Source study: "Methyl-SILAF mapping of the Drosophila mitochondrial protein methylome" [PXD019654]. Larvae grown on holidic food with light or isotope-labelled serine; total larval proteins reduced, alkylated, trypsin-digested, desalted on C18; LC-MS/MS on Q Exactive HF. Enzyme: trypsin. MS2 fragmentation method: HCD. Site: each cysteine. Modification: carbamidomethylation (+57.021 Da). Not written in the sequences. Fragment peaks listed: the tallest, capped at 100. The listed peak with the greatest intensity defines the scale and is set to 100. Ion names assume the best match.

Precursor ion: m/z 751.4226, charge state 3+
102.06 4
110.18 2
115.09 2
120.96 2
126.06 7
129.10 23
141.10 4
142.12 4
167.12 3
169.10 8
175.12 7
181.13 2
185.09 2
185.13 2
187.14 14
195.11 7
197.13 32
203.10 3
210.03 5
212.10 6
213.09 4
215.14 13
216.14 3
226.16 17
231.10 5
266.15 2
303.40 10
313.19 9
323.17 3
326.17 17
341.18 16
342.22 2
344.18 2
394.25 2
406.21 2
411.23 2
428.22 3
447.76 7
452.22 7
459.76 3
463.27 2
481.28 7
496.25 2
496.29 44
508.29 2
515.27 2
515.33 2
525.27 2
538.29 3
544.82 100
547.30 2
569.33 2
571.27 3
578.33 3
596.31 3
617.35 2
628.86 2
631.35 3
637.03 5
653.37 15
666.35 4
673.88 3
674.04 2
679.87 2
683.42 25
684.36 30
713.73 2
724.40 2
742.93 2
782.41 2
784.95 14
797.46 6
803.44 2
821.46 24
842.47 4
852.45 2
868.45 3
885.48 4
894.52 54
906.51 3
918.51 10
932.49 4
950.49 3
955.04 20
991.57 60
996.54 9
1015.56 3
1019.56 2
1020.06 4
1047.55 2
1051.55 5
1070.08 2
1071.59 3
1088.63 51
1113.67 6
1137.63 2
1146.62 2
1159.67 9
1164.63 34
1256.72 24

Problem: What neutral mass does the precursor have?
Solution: (m/z − 1.00728) × 3 = 2251.246 Da.

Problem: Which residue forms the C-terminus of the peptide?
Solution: R = arginine.

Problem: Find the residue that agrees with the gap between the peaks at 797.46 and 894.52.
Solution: For a gap of 97.06, the match is proline (P), with residue mass 97.05.

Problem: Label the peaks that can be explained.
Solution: 544.82: y10++ | 991.57: y9 | 894.52: y8 | 1088.63: y10 | 496.29: y9++ | 1164.63: b11 | 197.13: b2-H2O | 684.36: b6 | 683.42: y6 | 1256.72: y12 | 955.04: y18++ | 226.16: int(PK) | 326.17: b3-H2O | 341.18: int(PKD) | 653.37: int(PKDPSK) | 784.95: y15++ | 187.14: a2 | 215.14: b2 | 996.54: b9 | 313.19: int(PSK) | 1159.67: y11 | 169.10: int(PA) | 447.76: y8++ | 481.28: int(PSKPA) | 175.12: y1 | 195.11: int(PP) | 212.10: int(PN) | 797.46: y7 | 231.10: int(TE) | 637.03: y18+++ | 666.35: b6-H2O | 141.10: int(PA-CO) | 842.47: y16++ | 213.09: int(DP) | 1020.06: y19++ 13C | 102.06: imm. E | 203.10: int(TE-CO) | 578.33: int(PSKPAP) | 538.29: b10-H2O++ | 216.14: int(SK) | 868.45: b8 | 428.22: int(KDPS) | 906.51: y17++ | 167.12: int(PP-CO) | 1071.59: y10-NH3 | 631.35: b12++ | 569.33: b5 | 344.18: b3 | 679.87: b13++ | 628.86: y12++ | 515.33: y4 | 525.27: int(PKDPS) | 547.30: b10++ | 1019.56: y19++ | 342.22: y6++ | 1146.62: b11-H2O | 406.21: int(PPPN) | 713.73: y20+++ | 266.15: int(PAP) | 1070.08: y20++ | 185.09: int(PS) | 394.25: int(KPAP)

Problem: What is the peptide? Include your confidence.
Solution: ITEPKDPSKPAPPPNPAQVLR, 99%